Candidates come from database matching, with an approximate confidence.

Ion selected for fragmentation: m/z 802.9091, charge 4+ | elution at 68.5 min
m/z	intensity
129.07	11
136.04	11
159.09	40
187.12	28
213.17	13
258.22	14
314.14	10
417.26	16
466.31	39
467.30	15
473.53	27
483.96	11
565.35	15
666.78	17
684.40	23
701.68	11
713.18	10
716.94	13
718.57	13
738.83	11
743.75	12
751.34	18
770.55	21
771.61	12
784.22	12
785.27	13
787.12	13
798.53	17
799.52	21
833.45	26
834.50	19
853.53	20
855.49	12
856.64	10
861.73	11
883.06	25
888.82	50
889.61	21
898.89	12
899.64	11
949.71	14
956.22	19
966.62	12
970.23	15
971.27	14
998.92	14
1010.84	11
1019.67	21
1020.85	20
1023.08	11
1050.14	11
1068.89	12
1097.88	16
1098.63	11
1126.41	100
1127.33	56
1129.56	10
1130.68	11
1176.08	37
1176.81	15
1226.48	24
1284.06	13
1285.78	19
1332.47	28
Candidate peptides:
1. SVASNSPDTVGGVVARPTLN(deam)GVYLC(cam)QVPHGR | fairly high
Precursor error: -0.7 ppm
Bonds covered: 16 of 30
Taxon: Toxoplasma gondii
Observed mass: 3207.607 Da
Order not fixed by the main ion series: S1-V2, S4-S6, G12-V13, A15-N20, G21-V22, C25-Q26, P28-R31
Matched peaks: 136.04 is immonium Y, 159.09 is a2, 187.12 is b2, 258.22 is b3, 466.31 is y4, 467.30 is y4 M+1, 483.96 is y8^2, 565.35 is y5, 751.34 is y21^3, 853.53 is y7, 888.82 is y25^3, 966.62 is y8, 970.23 is y17^2, 1019.67 is y18^2, 1097.88 is y20^2, 1126.41 is y21^2, 1129.56 is y9, 1176.08 is y22^2, 1226.48 is y23^2, 1284.06 is y24^2, 1285.78 is y11, 1332.47 is y25^2

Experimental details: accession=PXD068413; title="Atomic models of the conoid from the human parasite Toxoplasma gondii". Organism(s): Toxoplasma gondii. Proteins were proteolysed with trypsin. The mass spectrometer was Orbitrap Eclipse. Fragment masses are of low resolution, good to about 0.5 m/z.